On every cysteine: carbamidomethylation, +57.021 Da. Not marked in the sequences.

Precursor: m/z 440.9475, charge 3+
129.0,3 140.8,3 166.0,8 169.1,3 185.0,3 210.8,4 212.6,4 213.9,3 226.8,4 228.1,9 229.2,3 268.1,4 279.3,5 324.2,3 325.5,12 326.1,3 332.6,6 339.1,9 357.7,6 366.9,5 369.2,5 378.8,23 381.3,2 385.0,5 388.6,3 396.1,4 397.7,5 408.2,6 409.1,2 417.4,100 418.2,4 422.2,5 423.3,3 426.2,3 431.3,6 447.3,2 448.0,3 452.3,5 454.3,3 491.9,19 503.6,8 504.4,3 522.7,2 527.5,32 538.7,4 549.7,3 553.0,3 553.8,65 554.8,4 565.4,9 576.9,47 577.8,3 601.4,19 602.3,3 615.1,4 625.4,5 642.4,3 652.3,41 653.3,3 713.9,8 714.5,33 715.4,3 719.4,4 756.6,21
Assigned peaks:
- y7, 756.6
- y7++, 378.8
- y9++ +IL, 491.9
- y10++ +A, 527.5
- y11++ +V, 576.9
- y12+++ +P, 417.4
- b2 +AP, 169.1
- b3 +V, 268.1
- b4 +A, 339.1
- b5 +I, 452.3
- b6 +L, 565.4
- b8 +PG, 719.4
Best candidate: APVAILPGVDIKK
Confidence in the match: 99%
Modified residues: none
Elemental formula: C62H109N15O16
Mass error: +2.3 ppm
Bond coverage: 7 of 12
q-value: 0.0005
Taxon: Acetobacterium wieringae
Order not fixed by the main ion series: P7-G8, V9-K13

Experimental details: Organisms in this study: Acetobacterium wieringae and Anaerotignum neopropionicum DSM 3847. Sample details: strain: Acetobacterium wieringae strain JM + Anaerotignum neopropionicum DSM 3847; material: cell pellet; treatment: carbon monoxide with 20 mM acetate; medium: basal medium with 1 mM formate, 0.1 g/L yeast extract, 20 mM acetate, CO/N2/CO2 (50:30:20) headspace; time: day 15; extract: SDS lysate, in-gel trypsin digest; fraction: gel slice 3. Peptides were generated by digestion with trypsin. Mass spectrometer: LTQ Orbitrap. Fragmentation method: CID. Fragment masses are of low resolution, good to about 0.5 m/z.